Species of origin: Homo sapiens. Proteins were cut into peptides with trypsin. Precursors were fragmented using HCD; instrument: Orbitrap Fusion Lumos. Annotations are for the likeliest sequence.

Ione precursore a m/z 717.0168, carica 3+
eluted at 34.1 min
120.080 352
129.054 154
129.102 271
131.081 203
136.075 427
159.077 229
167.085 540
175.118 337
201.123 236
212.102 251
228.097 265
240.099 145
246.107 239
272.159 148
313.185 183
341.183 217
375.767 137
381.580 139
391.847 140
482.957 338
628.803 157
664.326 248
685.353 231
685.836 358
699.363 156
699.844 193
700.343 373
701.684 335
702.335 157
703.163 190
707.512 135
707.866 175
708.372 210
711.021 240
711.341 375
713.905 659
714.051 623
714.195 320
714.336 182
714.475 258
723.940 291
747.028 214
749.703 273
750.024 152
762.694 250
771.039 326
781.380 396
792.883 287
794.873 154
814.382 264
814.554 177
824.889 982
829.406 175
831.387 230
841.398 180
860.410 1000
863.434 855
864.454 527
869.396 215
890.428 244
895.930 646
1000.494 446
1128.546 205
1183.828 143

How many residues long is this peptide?
21 residues.

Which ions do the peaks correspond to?
a2 131.081, Imm-Y 136.075, b2 159.077, y1 175.118, b3-H2O 228.097, b3 246.107, ASL internal 272.159, b4-H2O 341.183, y11(2+) 628.803, y12(2+) 664.326, y13(2+) 699.844, prec-H2O(3+) 711.021, prec-NH3(3+) 711.341, y14(2+) 781.380, y15(2+) 824.889, y16(2+) 860.410, y8 863.434, y17(2+) 895.930, y9 1000.494, y10 1128.546

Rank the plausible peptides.
SASLAASYAAQQHPQAAASYR (confidence 99%)

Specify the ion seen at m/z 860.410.
You are looking at y16(2+) at m/z 860.410, which corresponds to the last 16 residues (ASYAAQQHPQAAASYR), charge 2+.

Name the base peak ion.
m/z 860.410 is identified as y16(2+), representing the last 16 residues (ASYAAQQHPQAAASYR), charge 2+.

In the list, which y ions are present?
y1, y8, y9, y10, y11, y12, y13, y14, y15, y16 and y17.

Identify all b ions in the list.
b2 and b3.